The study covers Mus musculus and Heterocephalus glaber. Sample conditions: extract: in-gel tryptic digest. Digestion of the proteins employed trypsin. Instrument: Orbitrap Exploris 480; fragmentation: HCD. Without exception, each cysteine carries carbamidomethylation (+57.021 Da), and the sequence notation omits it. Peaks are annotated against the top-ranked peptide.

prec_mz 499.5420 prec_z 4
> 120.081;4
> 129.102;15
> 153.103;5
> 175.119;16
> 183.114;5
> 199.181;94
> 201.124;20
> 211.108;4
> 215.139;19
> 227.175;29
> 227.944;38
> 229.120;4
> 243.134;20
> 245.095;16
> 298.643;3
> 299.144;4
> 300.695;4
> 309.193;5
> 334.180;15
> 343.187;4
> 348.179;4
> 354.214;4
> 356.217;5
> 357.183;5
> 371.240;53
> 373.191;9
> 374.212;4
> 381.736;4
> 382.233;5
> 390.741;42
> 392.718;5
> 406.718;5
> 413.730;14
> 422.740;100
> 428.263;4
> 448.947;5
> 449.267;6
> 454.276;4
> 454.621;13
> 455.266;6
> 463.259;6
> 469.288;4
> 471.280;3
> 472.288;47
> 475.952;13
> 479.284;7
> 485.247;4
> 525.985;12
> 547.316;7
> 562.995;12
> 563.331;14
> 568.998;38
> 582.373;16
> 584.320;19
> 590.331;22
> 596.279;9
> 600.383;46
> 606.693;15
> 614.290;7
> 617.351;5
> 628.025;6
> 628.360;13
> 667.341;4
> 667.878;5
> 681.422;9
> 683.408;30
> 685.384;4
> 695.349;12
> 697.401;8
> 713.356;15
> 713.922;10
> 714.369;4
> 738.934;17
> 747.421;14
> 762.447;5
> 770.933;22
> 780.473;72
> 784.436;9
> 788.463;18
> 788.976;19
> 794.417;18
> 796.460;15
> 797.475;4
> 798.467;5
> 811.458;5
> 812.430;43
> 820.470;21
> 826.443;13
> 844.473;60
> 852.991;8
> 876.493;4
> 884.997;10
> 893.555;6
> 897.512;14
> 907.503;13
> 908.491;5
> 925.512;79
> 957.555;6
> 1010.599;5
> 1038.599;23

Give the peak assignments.
422.740 [y7^2]; 199.181 [a2]; 780.473 [y7-CH4SO]; 844.473 [y7]; 371.240 [y3]; 472.288 [y4]; 600.383 [y5]; 390.741 [y7-CH4SO^2]; 227.175 [b2]; 1038.599 [b9]; 770.933 [y13^2]; 590.331 [y15^3]; 820.470 [y14^2]; 201.124 [internal-EV-CO]; 243.134 [internal-LE]; 215.139 [internal-LE-CO]; 738.934 [y13-CH4SO^2]; 175.119 [y1]; 245.095 [internal-PM[Oxidation]]; 582.373 [y5-H2O]; 747.421 [y6]; 413.730 [y7-H2O^2]; 475.952 [y12^3]; 884.997 [y15^2]; 373.191 [internal-PM[Oxidation]K]; 852.991 [y15-CH4SO^2]; 547.316 [y14^3]; 479.284 [y8^2]; 893.555 [y8-CH4SO]; 455.266 [y4-NH3]; 957.555 [y8]; 628.025 [y16^3]; 1010.599 [a9]; 811.458 [y14-H2O^2]; 356.217 [b3]; 211.108 [internal-EV-H2O]; 469.288 [internal-NRVV]; 454.276 [y4-H2O]; 374.212 [y6^2]; 485.247 [internal-VDNR]; 229.120 [internal-EV]; 354.214 [y3-NH3]; 300.695 [y5^2]

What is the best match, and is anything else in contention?
* LLEVDNRVVLPM[Oxidation]KTPVR	confident, 99%

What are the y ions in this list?
y1, y3, y4, y5, y6, y7, y8, y12, y13, y14, y15 and y16.

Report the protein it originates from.
Cytochrome c oxidase subunit 2 (COX2, E9NPD0, Heterocephalus glaber), residues 135 to 151.